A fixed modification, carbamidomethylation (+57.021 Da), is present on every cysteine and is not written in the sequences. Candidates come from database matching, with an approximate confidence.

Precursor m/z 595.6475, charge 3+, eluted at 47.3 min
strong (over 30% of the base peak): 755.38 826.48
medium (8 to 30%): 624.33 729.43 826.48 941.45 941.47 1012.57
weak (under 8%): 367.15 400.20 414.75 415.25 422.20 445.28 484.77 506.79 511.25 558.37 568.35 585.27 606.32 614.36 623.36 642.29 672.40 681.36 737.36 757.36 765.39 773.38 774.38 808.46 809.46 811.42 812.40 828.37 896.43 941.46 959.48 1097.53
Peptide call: LGTGAELMWPGNIIQGK
Conf.: 90%
Modified residues: none | Error: -4.7 ppm | Share of listed intensity explained: 67% | Stretches of unproven order: L1-M8, I14-K17
Peak assignments: {"445.28": "y4", "506.79": "y9^2", "511.25": "b6-H2O", "558.37": "y5", "624.33": "b7-H2O", "672.40": "y6", "729.43": "y7", "755.38": "b8-H2O", "773.38": "b8", "809.46": "y8-NH3", "826.48": "y8", "941.46": "b9-H2O", "959.48": "b9", "1012.57": "y9"}

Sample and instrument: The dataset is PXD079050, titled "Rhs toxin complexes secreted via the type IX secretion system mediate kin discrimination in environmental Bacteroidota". Organism(s): Chryseobacterium nematophagum. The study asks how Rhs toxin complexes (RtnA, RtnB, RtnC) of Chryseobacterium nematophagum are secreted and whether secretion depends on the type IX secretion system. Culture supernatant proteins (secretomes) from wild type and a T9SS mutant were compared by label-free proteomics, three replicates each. Sample conditions: material: culture supernatant (secreted proteins); genotype: wild type; time: overnight culture; extract: TCA precipitation. Digestion protease: trypsin. What were the spectra measured on? timsTOF HT.